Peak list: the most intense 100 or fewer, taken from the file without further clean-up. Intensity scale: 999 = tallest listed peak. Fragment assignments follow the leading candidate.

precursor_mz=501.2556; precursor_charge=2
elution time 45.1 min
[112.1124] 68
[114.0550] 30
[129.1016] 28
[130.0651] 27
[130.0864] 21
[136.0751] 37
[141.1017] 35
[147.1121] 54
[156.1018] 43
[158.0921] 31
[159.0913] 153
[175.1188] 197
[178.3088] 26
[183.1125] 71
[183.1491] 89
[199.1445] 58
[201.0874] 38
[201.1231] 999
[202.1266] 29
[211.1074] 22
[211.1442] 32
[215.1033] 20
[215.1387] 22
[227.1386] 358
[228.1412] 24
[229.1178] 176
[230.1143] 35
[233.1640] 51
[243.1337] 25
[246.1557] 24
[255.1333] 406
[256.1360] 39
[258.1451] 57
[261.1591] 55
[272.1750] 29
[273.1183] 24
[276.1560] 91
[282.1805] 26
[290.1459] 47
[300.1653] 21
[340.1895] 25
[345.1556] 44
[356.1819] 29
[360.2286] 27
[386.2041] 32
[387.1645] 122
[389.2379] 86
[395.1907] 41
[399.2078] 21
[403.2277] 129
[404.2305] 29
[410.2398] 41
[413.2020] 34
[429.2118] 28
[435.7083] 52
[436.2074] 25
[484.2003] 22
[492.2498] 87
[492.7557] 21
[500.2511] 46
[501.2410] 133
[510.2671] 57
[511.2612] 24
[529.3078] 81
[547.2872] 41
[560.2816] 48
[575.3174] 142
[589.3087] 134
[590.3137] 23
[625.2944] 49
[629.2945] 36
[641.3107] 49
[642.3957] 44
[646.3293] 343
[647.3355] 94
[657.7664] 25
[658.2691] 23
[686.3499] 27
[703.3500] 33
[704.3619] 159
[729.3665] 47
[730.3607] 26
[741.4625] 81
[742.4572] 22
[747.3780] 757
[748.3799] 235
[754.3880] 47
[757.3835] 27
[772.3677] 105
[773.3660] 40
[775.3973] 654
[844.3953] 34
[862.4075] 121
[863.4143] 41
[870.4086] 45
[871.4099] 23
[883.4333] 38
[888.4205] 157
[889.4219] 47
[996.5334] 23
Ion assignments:
175.1188,y1
290.1459,y2
403.2277,y3
589.3087,y4
646.3293,y5
747.3780,y6
862.4075,y7
255.1333,b2
356.1819,b3
413.2020,b4
158.0921,y1-NH3
273.1183,y2-NH3
386.2041,y3-NH3
729.3665,y6-H2O
844.3953,y7-H2O
395.1907,b4-H2O
112.1124,a1
227.1386,a2
492.2498,precursor-H2O^2
345.1556,int(TGW)
159.0913,W immonium
228.1412,a2 isotope
256.1360,b2 isotope
404.2305,y3 isotope
492.7557,precursor-H2O^2 isotope
590.3137,y4 isotope
647.3355,y5 isotope
748.3799,y6 isotope
863.4143,y7 isotope
Peptide matches:
- [+26.0157]-IDTGWLDR: 85%
Modifications: an acetaldehyde adduct on the N-terminus | Calculated monoisotopic mass: 1000.4978 Da | Error: -1.1 ppm | Matched intensity: 42% | Bond coverage: 7 of 7 | Protein: Acetyl-CoA carboxylase 1 (Acaca, Q5SWU9) | Species: Mus musculus | Measured neutral mass: 1000.497 Da

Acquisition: Sample: Mus musculus. Sample details: strain: HEK293T; material: immunoprecipitate from cells. Digestion was done with trypsin. Precursors were fragmented using HCD; instrument: Orbitrap Fusion Lumos.